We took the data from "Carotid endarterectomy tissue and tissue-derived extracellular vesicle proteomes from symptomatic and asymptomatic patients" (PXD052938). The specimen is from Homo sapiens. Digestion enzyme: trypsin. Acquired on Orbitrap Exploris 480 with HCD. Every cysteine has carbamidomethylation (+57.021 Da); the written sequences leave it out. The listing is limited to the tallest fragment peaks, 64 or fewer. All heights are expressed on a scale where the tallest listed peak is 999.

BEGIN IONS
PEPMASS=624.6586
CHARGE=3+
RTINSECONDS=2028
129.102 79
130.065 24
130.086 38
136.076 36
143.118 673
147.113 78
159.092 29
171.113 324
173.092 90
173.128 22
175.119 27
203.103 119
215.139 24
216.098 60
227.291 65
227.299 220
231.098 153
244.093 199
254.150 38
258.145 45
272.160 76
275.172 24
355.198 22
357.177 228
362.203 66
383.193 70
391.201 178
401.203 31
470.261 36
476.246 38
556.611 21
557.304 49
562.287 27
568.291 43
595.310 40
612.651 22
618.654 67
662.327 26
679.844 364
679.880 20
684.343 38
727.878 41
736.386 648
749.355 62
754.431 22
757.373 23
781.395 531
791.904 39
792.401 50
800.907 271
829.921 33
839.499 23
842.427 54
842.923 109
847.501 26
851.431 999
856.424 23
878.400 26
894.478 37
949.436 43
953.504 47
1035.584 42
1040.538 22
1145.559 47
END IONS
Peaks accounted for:
147.113  y1+
275.172  y2+
362.203  y3+
476.246  y4+
662.327  y5+
749.355  y6+
878.400  y7+
949.436  y8+
1145.559  y10+
679.844  y12++
736.386  y13++
800.907  y14++
851.431  y15++
171.113  b2+
272.160  b3+
401.203  b4+
129.102  y1-H2O+
130.086  y1-NH3+
258.145  y2-NH3+
173.092  y3-NH3++
727.878  y13-NH3++
791.904  y14-H2O++
792.401  y14-NH3++
842.427  y15-H2O++
842.923  y15-NH3++
254.150  b3-H2O+
383.193  b4-H2O+
143.118  a2+
618.654  precursor-H2O+++
203.103  TE-CO internal
216.098  SQ internal
231.098  TE internal
159.092  W immonium
Sequence: AVTELGRPVAESWNSQK
Match probability: 0.99
Other candidates: none close
Modified residues: none; Formula: C81H130N24O27; Theoretical neutral mass: 1870.9537 Da; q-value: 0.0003; Organism: Homo sapiens; Residues whose order the peaks leave open: A1-V2, G6-R7, P8-V9